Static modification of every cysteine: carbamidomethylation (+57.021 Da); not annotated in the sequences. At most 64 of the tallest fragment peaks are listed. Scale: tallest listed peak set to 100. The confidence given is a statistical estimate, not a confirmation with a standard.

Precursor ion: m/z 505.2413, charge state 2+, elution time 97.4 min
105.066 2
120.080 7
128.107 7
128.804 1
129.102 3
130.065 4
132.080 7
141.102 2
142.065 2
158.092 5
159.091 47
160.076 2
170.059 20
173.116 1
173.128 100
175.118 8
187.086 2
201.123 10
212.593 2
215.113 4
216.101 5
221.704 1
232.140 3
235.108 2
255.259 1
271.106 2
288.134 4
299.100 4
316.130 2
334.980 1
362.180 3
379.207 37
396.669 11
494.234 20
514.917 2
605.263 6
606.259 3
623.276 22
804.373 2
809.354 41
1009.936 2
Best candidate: TVWFEDGR (75%); TVWEFDGR (15%)
The peaks leave doubt about the order of one residue pair.
Explained peaks (best match): {"immonium F": 120.08, "y1-NH3": 158.09, "immonium W": 159.09, "a2": 173.13, "y1": 175.12, "b2": 201.12, "y2-NH3": 215.11, "y2": 232.14, "y6-NH3 2+": 396.67, "y5-H2O": 605.26, "y5": 623.28, "y6": 809.35}

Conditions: Proteins were subjected to digestion with trypsin. Fragmentation was carried out by HCD, with Q Exactive as the instrument.